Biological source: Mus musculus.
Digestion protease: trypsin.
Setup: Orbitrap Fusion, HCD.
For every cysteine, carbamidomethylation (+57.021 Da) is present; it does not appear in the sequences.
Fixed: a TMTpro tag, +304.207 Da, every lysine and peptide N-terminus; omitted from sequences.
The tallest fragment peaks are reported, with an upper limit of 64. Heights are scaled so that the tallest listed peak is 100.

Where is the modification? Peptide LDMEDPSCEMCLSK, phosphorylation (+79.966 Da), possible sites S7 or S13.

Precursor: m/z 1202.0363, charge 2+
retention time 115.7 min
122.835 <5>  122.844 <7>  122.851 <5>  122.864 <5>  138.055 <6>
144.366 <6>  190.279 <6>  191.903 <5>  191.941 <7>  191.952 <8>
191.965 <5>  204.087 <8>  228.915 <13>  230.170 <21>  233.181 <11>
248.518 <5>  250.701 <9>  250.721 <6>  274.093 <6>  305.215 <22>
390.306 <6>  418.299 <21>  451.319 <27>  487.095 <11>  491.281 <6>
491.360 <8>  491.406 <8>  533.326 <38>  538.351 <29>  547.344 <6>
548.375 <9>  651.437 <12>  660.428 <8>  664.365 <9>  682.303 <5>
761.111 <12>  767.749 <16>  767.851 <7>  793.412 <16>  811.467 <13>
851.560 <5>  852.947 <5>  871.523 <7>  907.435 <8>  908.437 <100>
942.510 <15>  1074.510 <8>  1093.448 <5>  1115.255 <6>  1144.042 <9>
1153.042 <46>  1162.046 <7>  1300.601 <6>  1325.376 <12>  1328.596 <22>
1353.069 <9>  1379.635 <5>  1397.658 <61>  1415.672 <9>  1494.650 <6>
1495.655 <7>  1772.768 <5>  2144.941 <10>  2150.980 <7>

Putting the modification on S7 matches y(2) at 538.351, y(4) at 811.467 and y(5) at 942.510; putting it on S13 does not. The answer is S7, corresponding to LDMEDPS[+79.9663]CEMCLSK.

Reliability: high
Explained peaks:
- 305.215: intact tag
- 390.306: a(1)
- 418.299: b(1)
- 451.319: y(1)
- 533.326: b(2)
- 538.351: y(2)
- 651.437: y(3)
- 664.365: b(3)
- 793.412: b(4)
- 811.467: y(4)
- 908.437: b(5)
- 942.510: y(5)
- 1074.510: b(7)-H3PO4
- 1153.042: p-H3PO4 2+
- 1300.601: y(8)-H3PO4
- 1397.658: y(9)-H3PO4
- 1772.768: y(12)-H3PO4